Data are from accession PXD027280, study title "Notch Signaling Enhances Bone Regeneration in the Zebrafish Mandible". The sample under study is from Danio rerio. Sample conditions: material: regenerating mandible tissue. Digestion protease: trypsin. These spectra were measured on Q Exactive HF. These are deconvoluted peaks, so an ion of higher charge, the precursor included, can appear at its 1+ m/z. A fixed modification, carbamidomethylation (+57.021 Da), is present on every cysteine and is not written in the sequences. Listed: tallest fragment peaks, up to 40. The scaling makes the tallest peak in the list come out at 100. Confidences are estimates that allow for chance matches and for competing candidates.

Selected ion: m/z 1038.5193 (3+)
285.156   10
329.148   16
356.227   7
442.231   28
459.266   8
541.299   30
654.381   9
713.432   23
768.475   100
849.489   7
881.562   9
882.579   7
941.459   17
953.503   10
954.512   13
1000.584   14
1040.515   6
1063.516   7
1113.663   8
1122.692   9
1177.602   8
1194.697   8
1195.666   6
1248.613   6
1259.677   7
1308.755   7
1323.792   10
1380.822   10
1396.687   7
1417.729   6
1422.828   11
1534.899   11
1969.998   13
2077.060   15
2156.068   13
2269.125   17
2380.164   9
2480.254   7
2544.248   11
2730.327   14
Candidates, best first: {"LGNVDAFQLADGLQYIFAHVGQLTGM[+15.9949]YR": 0.90}
Modified residues: oxidation on M26
Molecular formula: C141H213N37O41S
Calculated mass: 3112.5440 Da
Precursor mass error: -2.6 ppm
Share of listed intensity explained: 26%
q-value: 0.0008
From protein: Pre-mRNA-processing-splicing factor 8 (prpf8, A0A8M2B4I2)
Location: 573-600
Protein's organism: Danio rerio
Neutral mass: 3112.536 Da
Fragment assignments: 941.459 (y8); 2269.125 (y20); 329.148 (internal NVD); 2730.327 (y24); 1969.998 (y17); 2156.068 (y19); 2544.248 (y22); 285.156 (b3); 2380.164 (y21-NH3); 2480.254 (y22-CH4SO); 1248.613 (y11); 1040.515 (y9)